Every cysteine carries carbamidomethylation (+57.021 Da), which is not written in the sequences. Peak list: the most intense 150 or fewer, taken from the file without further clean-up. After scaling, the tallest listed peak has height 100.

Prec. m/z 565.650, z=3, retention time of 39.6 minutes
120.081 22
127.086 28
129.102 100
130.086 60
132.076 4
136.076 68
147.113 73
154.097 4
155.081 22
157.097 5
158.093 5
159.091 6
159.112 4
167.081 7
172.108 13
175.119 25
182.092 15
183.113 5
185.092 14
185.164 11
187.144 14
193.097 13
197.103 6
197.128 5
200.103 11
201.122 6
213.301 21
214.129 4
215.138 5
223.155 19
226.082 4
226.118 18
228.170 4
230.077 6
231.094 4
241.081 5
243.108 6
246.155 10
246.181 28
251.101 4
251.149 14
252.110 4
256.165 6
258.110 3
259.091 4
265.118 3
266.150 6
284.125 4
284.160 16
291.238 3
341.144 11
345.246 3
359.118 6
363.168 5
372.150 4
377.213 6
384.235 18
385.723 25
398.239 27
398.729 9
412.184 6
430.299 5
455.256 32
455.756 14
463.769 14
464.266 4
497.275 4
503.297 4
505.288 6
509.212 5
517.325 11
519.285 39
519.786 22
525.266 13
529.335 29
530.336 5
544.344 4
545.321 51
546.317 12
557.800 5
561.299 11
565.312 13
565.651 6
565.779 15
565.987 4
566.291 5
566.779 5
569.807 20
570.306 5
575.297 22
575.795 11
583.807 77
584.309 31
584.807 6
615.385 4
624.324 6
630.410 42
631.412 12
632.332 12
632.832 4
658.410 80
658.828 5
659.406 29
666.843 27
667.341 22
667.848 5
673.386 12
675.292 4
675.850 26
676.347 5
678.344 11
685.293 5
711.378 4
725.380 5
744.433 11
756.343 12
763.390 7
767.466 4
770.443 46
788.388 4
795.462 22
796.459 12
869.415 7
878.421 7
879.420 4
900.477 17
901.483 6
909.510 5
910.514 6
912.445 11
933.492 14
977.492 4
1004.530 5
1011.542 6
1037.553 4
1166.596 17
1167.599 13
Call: GRLAFLHNQEPSVVK (high)
Mods: none
Chemical formula: C76H123N23O21
Intensity explained: 59%
Bond coverage: 11 of 14
Protein: Ras GTPase-activating-like protein IQGAP1 (DPMN_106592, A0A9D4K591)
Order not fixed by the main ion series: G1-R2, L3-F5
Explained peaks: 120.081 -> F immonium, 129.102 -> y1-H2O+, 130.086 -> y1-NH3+, 147.113 -> y1+, 157.097 -> internal PS-CO, 167.081 -> internal PS-H2O, 185.092 -> internal PS, 197.103 -> b2-NH3+, 214.129 -> b2+, 223.155 -> internal LH-CO, 228.170 -> y2-H2O+, 243.108 -> internal NQ, 246.181 -> y2+, 251.149 -> internal LH, 252.110 -> internal HN, 256.165 -> y5-H2O++, 258.110 -> internal QE, 266.150 -> internal PSV-H2O, 284.160 -> internal PSV, 345.246 -> y3+, 372.150 -> internal NQE, 398.239 -> b7++, 455.256 -> b8++, 455.756 -> b8++ iso1, 509.212 -> internal HNQE, 517.325 -> a5+, 519.285 -> b9++, 519.786 -> b9++ iso1, 529.335 -> y5+, 530.336 -> y5+ iso1, 545.321 -> b5+, 565.651 -> p+++, 565.987 -> p+++ iso1, 575.297 -> b10-NH3++, 575.795 -> b10-NH3++ iso1, 583.807 -> b10++, 584.309 -> b10++ iso1, 584.807 -> b10++ iso2, 630.410 -> a6+, 631.412 -> a6+ iso1, 632.332 -> b11++, 632.832 -> b11++ iso1, 658.410 -> b6+, 666.843 -> b12-H2O++, 667.341 -> b12-H2O++ iso1, 667.848 -> b12-H2O++ iso2, 675.850 -> b12++, 676.347 -> b12++ iso1, 725.380 -> b13++, 767.466 -> a7+, 795.462 -> b7+, 796.459 -> b7+ iso1, 900.477 -> y8+, 901.483 -> y8+ iso1, 909.510 -> b8+, 910.514 -> b8+ iso1, 1037.553 -> b9+, 1166.596 -> b10+, 1167.599 -> b10+ iso1

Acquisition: Source species: Dreissena polymorpha. Protease used: trypsin. MS used: Q Exactive HF.